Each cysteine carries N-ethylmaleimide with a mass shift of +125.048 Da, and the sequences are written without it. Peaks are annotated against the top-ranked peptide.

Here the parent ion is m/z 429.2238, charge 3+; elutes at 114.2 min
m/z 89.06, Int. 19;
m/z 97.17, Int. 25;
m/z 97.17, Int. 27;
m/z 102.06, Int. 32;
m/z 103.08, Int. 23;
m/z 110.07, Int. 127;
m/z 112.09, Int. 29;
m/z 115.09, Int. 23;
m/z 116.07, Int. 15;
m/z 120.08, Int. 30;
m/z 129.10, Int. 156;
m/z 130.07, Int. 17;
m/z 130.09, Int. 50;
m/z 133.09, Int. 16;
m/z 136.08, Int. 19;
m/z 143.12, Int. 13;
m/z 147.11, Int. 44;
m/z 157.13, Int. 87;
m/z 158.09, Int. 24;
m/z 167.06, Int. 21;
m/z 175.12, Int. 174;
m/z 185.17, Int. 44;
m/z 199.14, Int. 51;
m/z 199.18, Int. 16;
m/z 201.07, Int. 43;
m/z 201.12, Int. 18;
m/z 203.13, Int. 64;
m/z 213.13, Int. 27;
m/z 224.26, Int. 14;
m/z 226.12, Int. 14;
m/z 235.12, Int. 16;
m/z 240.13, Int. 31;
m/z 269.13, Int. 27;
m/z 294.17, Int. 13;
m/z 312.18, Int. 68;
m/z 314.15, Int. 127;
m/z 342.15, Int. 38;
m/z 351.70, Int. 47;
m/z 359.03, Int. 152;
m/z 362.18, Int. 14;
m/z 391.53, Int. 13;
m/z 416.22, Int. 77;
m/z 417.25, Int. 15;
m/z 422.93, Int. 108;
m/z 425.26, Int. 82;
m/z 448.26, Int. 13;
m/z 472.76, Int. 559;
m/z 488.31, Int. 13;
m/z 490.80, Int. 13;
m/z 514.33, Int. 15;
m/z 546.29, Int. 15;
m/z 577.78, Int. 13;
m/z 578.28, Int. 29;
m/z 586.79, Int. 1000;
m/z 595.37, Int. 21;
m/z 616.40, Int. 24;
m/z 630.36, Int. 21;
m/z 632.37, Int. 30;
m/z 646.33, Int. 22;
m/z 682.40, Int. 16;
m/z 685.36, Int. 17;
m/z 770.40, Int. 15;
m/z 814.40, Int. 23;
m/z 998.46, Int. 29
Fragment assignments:
- y8²⁺, 586.79
- y7²⁺, 472.76
- y1, 175.12
- a2, 314.15
- y6²⁺, 416.22
- y5²⁺, 351.70
- b2, 342.15
- imm(E), 102.06
- y8-NH3²⁺, 578.28
- imm(R-NH3), 112.09
- y1-NH3, 158.09
- y6-NH3, 814.40
- y5-NH3, 685.36
- y3, 417.25
- y4, 546.29
- y8-H2O²⁺, 577.78
- y8³⁺, 391.53
Hits: {"LCLERELER": "99%"}
PTMs: only the fixed ones
Molecular formula: C54H92N16O18S
Mass error: -0.0 ppm
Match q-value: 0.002
Precursor neutral mass: 1284.650 Da
Residues whose order the peaks leave open: L7-E8

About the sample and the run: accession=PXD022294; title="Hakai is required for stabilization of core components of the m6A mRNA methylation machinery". The sample derives from Drosophila melanogaster. Protease for the digest: trypsin. Spectra were acquired by HCD fragmentation; the instrument was Q Exactive Plus.